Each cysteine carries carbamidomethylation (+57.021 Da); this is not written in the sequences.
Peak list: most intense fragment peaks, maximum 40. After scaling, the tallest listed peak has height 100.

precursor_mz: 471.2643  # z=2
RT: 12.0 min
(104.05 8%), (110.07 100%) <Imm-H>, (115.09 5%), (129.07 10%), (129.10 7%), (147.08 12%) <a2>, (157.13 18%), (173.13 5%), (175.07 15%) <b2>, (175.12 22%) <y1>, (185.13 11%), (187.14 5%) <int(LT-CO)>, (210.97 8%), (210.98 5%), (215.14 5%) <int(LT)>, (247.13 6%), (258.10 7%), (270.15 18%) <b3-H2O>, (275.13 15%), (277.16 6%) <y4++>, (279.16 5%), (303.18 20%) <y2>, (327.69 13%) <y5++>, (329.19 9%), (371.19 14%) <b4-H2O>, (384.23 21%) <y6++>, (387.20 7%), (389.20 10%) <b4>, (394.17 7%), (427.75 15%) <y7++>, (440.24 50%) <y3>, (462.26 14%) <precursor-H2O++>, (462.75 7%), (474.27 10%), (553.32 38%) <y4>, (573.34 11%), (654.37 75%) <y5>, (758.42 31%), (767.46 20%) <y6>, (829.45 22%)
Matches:
1. SSLTIHQR	uncertain, 50%
2. SSLTLHQR	uncertain, 50%

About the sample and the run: Source organism: Homo sapiens. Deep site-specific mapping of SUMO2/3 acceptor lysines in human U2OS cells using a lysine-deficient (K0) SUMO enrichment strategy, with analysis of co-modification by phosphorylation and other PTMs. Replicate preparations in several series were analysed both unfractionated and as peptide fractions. Proteins were subjected to digestion with trypsin. How were the ions fragmented? By HCD.